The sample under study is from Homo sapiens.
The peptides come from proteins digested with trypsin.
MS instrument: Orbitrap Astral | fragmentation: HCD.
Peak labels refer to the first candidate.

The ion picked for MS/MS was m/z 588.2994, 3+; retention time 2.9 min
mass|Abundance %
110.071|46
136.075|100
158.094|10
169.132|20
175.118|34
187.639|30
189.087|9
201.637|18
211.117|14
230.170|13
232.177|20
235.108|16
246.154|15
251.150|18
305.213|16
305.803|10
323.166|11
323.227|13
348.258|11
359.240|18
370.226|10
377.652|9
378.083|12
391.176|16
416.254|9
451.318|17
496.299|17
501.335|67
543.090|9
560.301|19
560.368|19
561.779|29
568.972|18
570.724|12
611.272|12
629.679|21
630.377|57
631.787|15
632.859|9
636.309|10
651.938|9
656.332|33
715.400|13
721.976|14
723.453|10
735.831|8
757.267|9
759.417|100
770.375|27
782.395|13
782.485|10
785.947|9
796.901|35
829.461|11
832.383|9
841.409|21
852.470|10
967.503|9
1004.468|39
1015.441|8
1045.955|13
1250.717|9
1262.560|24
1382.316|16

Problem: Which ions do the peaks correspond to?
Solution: 175.118 -> y1; 246.154 -> y2; 359.240 -> y3; 496.299 -> y4; 656.332 -> y5; 770.375 -> y6; 841.409 -> y7; 1004.468 -> y8; 1262.560 -> y10; 631.787 -> y10^2; 501.335 -> b2; 630.377 -> b3; 759.417 -> b4; 158.094 -> y1-NH3; 235.108 -> internal YA; 251.150 -> internal HL; 110.071 -> immonium H; 136.075 -> immonium Y; 305.213 -> tag ion

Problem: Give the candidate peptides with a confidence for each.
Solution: (+304.21)-PVEEYANC(+57.02)HLAR, probability 99%

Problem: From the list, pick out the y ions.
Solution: y1, y2, y3, y4, y5, y6, y7, y8 and y10.